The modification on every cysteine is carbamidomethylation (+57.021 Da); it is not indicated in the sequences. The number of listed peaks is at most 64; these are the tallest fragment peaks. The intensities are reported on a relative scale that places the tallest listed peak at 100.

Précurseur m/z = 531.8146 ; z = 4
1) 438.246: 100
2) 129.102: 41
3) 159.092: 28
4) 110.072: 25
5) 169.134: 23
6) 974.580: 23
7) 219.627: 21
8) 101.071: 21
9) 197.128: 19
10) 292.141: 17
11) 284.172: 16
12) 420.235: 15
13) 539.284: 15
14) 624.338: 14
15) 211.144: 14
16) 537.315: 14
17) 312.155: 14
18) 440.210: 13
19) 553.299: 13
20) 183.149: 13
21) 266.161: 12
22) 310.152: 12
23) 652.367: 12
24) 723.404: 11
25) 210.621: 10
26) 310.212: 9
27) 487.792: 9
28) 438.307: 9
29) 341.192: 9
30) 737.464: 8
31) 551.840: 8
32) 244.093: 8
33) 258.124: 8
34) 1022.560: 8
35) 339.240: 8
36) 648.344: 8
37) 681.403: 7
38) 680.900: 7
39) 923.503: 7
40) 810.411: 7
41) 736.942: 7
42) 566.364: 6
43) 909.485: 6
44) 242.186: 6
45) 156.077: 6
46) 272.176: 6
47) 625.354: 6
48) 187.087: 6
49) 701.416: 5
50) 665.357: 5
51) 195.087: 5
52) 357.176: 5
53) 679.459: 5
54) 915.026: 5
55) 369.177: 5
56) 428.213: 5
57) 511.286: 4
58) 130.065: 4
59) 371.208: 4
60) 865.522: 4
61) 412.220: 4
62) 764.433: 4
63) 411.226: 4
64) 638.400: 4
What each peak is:
101.071,immonium Q
110.072,immonium H
129.102,y1-H2O+
159.092,immonium W
169.134,a2+
183.149,internal PL-CO
195.087,internal GH
197.128,b2+
211.144,internal PL
219.627,y4++
242.186,internal LK
244.093,internal DGA
258.124,internal AW
266.161,y2-H2O+
284.172,y2+
292.141,internal PGH
310.212,internal PLV
312.155,internal PVD
339.240,internal LKP
341.192,y3+
357.176,internal DGAL
369.177,internal PVDG
371.208,internal LAW
411.226,b4+
420.235,y4-H2O+
438.246,y4+
438.307,internal KPLV
487.792,y9++
511.286,a6+
537.315,y5+
539.284,b6+
551.840,y10++
553.299,internal PVDGAL
648.344,y6-NH3+
652.367,b7+
680.900,b13++
681.403,b13++ isotope
701.416,y12++
723.404,b8+
736.942,y13++
909.485,b9+
915.026,y17++
974.580,y9+
1022.560,b10+
Match: VPVDGALAWLKPLVQVPGHK
Confidence: near certain
Also possible: -
PTMs: none | Elemental formula: C101H162N26O24 | Backbone bonds with an ion: 14 of 19 | Neutral mass: 2123.229 Da

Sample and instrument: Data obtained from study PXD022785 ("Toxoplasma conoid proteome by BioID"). Sample origin: Toxoplasma gondii RH. The study sought to identify conoid-associated proteins in Toxoplasma gondii tachyzoites by proximity biotinylation (BioID). Three apical bait proteins (SAS6L, RNG2, MORN3) were fused to the biotin ligase BirA*, and streptavidin-enriched proteins were compared with those from the untagged parental line by label-free spectral counting. Experimental condition: strain: RH Δku80 TATi; material: tachyzoites; treatment: biotin; dose: 150 µM; time: 24 h; medium: ED1 medium in human foreskin fibroblasts; extract: streptavidin pulldown. enzyme=trypsin. Acquired on Q Exactive.